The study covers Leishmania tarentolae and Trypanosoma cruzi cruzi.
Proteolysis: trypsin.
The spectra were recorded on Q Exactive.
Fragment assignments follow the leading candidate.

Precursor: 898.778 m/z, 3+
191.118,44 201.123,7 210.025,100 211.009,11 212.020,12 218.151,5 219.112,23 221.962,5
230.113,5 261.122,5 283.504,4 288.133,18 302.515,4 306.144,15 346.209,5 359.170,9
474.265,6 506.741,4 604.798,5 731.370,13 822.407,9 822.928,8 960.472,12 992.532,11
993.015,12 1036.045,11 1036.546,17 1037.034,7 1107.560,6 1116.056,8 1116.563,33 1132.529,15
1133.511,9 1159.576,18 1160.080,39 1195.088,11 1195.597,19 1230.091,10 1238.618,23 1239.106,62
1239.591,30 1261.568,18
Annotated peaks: 218.151 = y2; 346.209 = y3; 474.265 = y4; 731.370 = y6; 960.472 = y8; 1132.529 = y10; 1261.568 = y11; 822.407 = y14++; 992.532 = y17++; 1036.045 = y18++; 1116.056 = y19++; 1159.576 = y20++; 1195.088 = y21++; 1238.618 = y22++; 219.112 = b2; 306.144 = b3; 1239.106 = b22++; 201.123 = y2-NH3; 1107.560 = y19-NH3++; 288.133 = b3-H2O; 359.170 = b4-H2O; 1230.091 = b22-H2O++; 191.118 = a2; 230.113 = int(TQ); 1036.546 = y18++ isotope; 1160.080 = y20++ isotope; 1195.597 = y21++ isotope
Best match: AFSASC(+57.02)SNLLRLLEGDTQEQQQAK (0.99)
Molecular formula: C112H184N34O41S | Calculated monoisotopic mass: 2693.3079 Da | Matched intensity: 64% | Bonds covered: 14 of 23 | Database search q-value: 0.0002 | Precursor neutral mass: 2693.312 Da